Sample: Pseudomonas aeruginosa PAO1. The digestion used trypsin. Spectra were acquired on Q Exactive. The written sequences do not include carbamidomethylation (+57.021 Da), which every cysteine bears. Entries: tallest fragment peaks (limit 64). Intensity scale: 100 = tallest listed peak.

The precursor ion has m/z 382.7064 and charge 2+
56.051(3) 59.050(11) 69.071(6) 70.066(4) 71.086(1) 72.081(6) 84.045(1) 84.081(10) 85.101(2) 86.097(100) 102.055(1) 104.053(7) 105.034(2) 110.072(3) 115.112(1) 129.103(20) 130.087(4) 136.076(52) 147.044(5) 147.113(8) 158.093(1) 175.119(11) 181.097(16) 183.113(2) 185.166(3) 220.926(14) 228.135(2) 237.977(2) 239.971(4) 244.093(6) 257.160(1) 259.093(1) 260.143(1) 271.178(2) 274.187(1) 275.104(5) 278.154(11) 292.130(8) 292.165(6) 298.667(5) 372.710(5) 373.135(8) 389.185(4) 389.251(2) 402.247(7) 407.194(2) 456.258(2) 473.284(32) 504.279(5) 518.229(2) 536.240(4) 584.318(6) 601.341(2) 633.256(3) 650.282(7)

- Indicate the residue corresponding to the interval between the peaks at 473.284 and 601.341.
  A residue mass of 128.059, that of glutamine (Q), matches the observed gap of 128.057.

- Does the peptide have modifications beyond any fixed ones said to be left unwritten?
  No modifications to list.

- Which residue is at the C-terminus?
  Residue: arginine (R).

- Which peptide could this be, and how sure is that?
  - YQAGAVR (0.99)

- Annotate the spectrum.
  72.081 -> immonium V, 84.045 -> immonium Q-NH3, 136.076 -> immonium Y, 158.093 -> y1-NH3+, 175.119 -> y1+, 228.135 -> int GAV, 257.160 -> y2-NH3+, 274.187 -> y2+, 275.104 -> b2-NH3+, 292.130 -> b2+, 402.247 -> y4+, 456.258 -> y5-NH3+, 473.284 -> y5+, 584.318 -> y6-NH3+, 601.341 -> y6+

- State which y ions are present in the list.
  y1, y2, y4, y5 and y6.